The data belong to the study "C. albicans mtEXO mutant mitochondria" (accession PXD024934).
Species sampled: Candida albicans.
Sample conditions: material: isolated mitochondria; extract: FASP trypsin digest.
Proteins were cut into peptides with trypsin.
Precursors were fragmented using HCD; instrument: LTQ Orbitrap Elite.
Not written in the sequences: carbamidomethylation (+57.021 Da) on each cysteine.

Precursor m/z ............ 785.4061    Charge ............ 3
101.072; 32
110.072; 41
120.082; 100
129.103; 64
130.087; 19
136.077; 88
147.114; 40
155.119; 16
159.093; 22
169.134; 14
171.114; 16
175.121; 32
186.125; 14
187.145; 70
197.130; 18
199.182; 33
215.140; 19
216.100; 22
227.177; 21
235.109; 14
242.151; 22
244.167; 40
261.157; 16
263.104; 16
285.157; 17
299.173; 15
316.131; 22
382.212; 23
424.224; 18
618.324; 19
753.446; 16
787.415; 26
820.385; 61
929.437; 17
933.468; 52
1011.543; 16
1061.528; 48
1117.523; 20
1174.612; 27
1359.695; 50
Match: SKHELYGPVILSTGGYAADFTK - uncertain, 60%; alternatively other - uncertain, 40%
Peak labels:
101.072; 32 unknown
110.072; 41 imm H
120.082; 100 imm F
129.103; 64 y1-H2O
130.087; 19 y1-NH3
136.077; 88 imm Y
147.114; 40 y1
155.119; 16 unknown
159.093; 22 unknown
169.134; 14 unknown
171.114; 16 unknown
175.121; 32 unknown
186.125; 14 unknown
187.145; 70 unknown
197.130; 18 unknown
199.182; 33 unknown
215.140; 19 unknown
216.100; 22 TGG internal
227.177; 21 unknown
235.109; 14 unknown
242.151; 22 unknown
244.167; 40 unknown
261.157; 16 unknown
263.104; 16 unknown
285.157; 17 unknown
299.173; 15 unknown
316.131; 22 unknown
382.212; 23 unknown
424.224; 18 unknown
618.324; 19 unknown
753.446; 16 unknown
787.415; 26 unknown
820.385; 61 unknown
929.437; 17 y9
933.468; 52 unknown
1011.543; 16 b9
1061.528; 48 y20-NH3++
1117.523; 20 y11
1174.612; 27 unknown
1359.695; 50 unknown